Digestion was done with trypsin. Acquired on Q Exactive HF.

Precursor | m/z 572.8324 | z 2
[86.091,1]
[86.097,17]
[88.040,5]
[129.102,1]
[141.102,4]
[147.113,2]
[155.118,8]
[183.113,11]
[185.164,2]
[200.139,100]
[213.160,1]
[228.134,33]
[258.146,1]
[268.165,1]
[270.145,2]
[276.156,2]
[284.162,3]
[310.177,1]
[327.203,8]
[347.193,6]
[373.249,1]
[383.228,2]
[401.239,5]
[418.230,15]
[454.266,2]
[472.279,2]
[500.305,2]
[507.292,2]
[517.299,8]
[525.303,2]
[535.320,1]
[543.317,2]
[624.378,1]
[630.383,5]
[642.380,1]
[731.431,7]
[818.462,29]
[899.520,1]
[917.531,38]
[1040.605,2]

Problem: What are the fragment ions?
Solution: 147.113 (y1+), 276.156 (y2+), 347.193 (y3+), 418.230 (y4+), 517.299 (y5+), 630.383 (y6+), 731.431 (y7+), 818.462 (y8+), 917.531 (y9+), 228.134 (b2+), 327.203 (b3+), 129.102 (y1-H2O+), 258.146 (y2-H2O+), 899.520 (y9-H2O+), 310.177 (b3-NH3+), 200.139 (a2+), 185.164 (int(IV-CO)), 213.160 (int(IV)), 401.239 (int(IVST)), 86.097 (Imm-L/I)

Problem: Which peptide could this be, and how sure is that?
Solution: {"NIVSTLVAAEK": 0.99}

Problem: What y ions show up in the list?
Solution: y1, y2, y3, y4, y5, y6, y7, y8 and y9.

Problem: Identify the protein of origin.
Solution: A-type flagellar hook-associated protein 2 (fliD, O33421, Pseudomonas aeruginosa), residues 18 to 28 (other genes whose proteins hold it: 1).